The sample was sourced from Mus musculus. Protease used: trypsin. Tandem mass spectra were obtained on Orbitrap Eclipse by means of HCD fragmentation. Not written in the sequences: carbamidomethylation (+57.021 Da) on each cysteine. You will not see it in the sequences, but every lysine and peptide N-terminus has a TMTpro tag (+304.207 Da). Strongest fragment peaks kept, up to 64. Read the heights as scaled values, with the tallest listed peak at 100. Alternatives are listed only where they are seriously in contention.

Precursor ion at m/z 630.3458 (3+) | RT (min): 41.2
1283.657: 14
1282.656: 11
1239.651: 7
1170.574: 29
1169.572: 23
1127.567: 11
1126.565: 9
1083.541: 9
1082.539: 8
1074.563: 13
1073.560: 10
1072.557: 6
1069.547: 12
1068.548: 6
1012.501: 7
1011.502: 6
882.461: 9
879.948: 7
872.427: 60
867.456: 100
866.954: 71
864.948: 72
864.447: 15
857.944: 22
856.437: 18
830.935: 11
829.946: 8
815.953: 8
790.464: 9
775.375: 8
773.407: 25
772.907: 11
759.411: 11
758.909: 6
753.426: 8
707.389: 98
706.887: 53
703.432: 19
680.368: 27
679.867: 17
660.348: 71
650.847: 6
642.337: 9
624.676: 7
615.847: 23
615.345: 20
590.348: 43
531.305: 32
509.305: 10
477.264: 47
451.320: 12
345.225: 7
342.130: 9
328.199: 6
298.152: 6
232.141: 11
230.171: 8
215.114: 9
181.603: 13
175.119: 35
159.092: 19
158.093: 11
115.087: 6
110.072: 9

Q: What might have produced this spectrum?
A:
- GDILSARPDEWLGR	0.99

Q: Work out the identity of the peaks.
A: 158.09 (y1-NH3) | 159.09 (W immonium) | 175.12 (y1) | 215.11 (y2-NH3) | 232.14 (y2) | 328.20 (y3-NH3) | 342.13 (int(PDE)) | 345.23 (y3) | 477.26 (b2) | 509.31 (b7++) | 531.31 (y4) | 590.35 (b3) | 615.35 (b9++) | 615.85 (b9++ isotope) | 624.68 (p-NH3+++) | 642.34 (y5-H2O) | 660.35 (y5) | 679.87 (b10++) | 680.37 (b10++ isotope) | 703.43 (b4) | 706.89 (y12++) | 772.91 (b11++) | 775.38 (y6) | 790.46 (b5) | 872.43 (y7) | 1011.50 (y8-NH3) | 1012.50 (y8-NH3 isotope) | 1082.54 (y9-NH3) | 1083.54 (y9-NH3 isotope) | 1169.57 (y10-NH3) | 1170.57 (y10-NH3 isotope) | 1282.66 (y11-NH3) | 1283.66 (y11-NH3 isotope)

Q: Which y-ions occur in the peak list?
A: y1, y2, y3, y4, y5, y6, y7 and y12.